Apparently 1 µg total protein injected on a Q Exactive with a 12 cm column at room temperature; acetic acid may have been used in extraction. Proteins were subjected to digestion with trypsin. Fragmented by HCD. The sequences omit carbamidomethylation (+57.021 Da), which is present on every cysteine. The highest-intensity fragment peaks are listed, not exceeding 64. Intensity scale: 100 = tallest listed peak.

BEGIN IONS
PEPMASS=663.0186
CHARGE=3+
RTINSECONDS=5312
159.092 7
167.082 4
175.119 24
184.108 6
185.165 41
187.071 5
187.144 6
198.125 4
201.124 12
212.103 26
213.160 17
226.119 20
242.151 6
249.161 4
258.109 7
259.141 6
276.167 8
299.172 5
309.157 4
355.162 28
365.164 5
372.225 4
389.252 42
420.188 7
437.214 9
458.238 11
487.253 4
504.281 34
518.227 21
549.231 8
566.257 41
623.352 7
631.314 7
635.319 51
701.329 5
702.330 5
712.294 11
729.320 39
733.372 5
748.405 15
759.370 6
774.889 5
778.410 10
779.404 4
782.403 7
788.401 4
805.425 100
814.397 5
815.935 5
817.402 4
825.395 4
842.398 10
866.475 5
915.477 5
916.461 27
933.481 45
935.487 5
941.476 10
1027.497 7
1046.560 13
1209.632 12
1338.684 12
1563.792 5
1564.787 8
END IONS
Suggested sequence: VIPNPQEYIQGLMDLTR 0.99
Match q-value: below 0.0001 | Measured neutral mass: 1986.034 Da
Fragment assignments: y1 (175.12) | internal PN-CO (184.11) | a2 (185.17) | internal PQ-CO (198.13) | internal PN (212.10) | b2 (213.16) | internal PQ (226.12) | internal IQ (242.15) | internal QE (258.11) | y2-NH3 (259.14) | y2 (276.17) | internal IQG (299.17) | y5-H2O++ (309.16) | internal PQE (355.16) | y3-NH3 (372.23) | y3 (389.25) | internal PNPQ (437.21) | y8-H2O++ (458.24) | y4-NH3 (487.25) | y4 (504.28) | internal PQEY (518.23) | internal PNPQE (566.26) | internal PQEYI (631.31) | y5 (635.32) | internal PNPQEY (729.32) | y6 (748.41) | internal PQEYIQ (759.37) | b7 (778.41) | y13++ (782.40) | y7-NH3 (788.40) | y7 (805.43) | y8-H2O (915.48) | y8-NH3 (916.46) | y8 (933.48) | y16-H2O++ (935.49) | b8 (941.48) | y9 (1046.56) | y10 (1209.63) | y11 (1338.68) | y13 (1563.79) | y13 M+1 (1564.79)